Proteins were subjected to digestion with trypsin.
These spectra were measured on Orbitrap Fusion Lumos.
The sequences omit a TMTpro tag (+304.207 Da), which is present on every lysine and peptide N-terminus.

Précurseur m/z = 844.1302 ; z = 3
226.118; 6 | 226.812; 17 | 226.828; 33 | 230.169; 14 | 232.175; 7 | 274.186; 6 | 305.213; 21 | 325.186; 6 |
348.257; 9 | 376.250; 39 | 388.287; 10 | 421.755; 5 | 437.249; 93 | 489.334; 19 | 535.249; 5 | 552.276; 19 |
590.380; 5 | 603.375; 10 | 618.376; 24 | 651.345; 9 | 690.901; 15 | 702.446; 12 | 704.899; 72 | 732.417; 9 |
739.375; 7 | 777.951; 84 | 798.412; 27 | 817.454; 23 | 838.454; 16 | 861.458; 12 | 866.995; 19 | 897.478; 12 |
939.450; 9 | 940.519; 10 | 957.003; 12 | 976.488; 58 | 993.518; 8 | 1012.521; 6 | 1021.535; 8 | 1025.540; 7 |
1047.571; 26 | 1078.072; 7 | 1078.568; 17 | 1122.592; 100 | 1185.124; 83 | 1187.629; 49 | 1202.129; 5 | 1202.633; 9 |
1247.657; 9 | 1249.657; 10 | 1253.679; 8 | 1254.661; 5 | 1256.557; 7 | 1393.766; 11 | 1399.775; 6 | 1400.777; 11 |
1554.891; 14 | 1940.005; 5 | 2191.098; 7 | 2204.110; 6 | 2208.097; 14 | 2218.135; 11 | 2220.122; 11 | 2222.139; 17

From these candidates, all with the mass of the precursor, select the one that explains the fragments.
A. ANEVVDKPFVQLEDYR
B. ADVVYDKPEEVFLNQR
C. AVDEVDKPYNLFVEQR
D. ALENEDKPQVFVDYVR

The answer is ALENEDKPQVFVDYVR, option D. Matched b and y ions by option: 2 for A, 2 for B, 2 for C and 24 for D.

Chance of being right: 0.99
Ion assignments: y2 274.19; y3 437.25; y4 552.28; y5 651.35; y6 798.41; y7 897.48; y8 1025.54; y9 1122.59; y10 1554.89; y10^2 777.95; y13^2 957.00; y14^2 1021.54; y15^2 1078.07; b1 376.25; b2 489.33; b3 618.38; b4 732.42; b5 861.46; b6 976.49; b7^2 704.90; b9^2 817.45; b10^2 867.00; b11^2 940.52; b13^2 1047.57; y4-NH3 535.25; y14-H2O^2 1012.52; a1 348.26; a3 590.38; precursor-NH3^3 838.45; int PQ 226.12; int PQV 325.19; tag ion 305.21; y15^2 isotope 1078.57